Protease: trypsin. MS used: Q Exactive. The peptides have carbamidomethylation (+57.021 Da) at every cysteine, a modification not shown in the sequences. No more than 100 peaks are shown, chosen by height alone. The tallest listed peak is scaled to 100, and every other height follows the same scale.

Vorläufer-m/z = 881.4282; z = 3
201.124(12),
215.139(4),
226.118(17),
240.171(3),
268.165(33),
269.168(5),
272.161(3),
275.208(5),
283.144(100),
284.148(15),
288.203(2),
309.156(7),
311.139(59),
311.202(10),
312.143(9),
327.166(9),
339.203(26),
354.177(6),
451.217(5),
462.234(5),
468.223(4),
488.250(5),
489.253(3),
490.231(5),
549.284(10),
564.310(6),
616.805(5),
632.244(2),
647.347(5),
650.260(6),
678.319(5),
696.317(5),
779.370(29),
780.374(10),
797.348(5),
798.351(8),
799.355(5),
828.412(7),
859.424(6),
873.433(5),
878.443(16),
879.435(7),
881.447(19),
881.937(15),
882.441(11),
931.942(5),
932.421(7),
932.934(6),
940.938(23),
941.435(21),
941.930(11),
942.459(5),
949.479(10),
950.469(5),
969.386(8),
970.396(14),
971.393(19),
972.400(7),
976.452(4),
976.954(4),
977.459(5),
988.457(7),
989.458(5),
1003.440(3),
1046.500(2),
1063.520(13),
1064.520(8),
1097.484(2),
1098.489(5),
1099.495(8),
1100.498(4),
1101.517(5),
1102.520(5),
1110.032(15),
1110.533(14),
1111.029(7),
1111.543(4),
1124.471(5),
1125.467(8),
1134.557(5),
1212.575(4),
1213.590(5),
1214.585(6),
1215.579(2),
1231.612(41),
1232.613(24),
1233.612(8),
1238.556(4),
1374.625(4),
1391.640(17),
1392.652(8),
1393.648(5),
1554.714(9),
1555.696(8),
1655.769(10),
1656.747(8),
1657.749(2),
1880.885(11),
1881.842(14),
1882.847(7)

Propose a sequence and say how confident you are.
FYLPGLAPQTYCPANAVTENCKK
Match confidence: 0.99

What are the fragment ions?
  275.208 y2
  549.284 y4
  678.319 y5
  779.370 y6
  878.443 y7
  949.479 y8
  1063.520 y9
  1134.557 y10
  1231.612 y11
  1391.640 y12
  696.317 y12²⁺
  1554.714 y13
  1655.769 y14
  1880.885 y16
  940.938 y16²⁺
  976.452 y17²⁺
  1110.032 y20²⁺
  311.139 b2
  1046.500 y9-NH3
  1213.590 y11-H2O
  1214.585 y11-NH3
  1374.625 y12-NH3
  931.942 y16-H2O²⁺
  932.421 y16-NH3²⁺
  1101.517 y20-NH3²⁺
  283.144 a2
  201.124 internal VT
  226.118 internal PQ
  268.165 internal LPG
  272.161 internal AVT
  309.156 internal PQT-H2O
  327.166 internal PQT
  339.203 internal PGLA
  354.177 internal PANA
  490.231 internal PQTY
  650.260 internal PQTYC
  269.168 internal LPG 13C
  284.148 a2 13C
  312.143 b2 13C
  780.374 y6 13C
  941.435 y16²⁺ 13C
  941.930 y16²⁺ 13C2
  976.954 y17²⁺ 13C
  977.459 y17²⁺ 13C2
  1064.520 y9 13C
  1110.533 y20²⁺ 13C
  1111.029 y20²⁺ 13C2
  1215.579 y11-NH3 13C
  1232.613 y11 13C
  1233.612 y11 13C2
  1392.652 y12 13C
  1393.648 y12 13C2

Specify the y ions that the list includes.
y2, y4, y5, y6, y7, y8, y9, y10, y11, y12, y13, y14, y16, y17 and y20.

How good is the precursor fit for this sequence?
The deviation from the calculated m/z of 881.4296 is -1.6 ppm.

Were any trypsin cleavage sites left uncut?
Number missed: 1, directly after K22.

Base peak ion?
The peak at m/z 283.144 is assigned to a2, which represents the first 2 residues (FY), charge 1+, minus CO.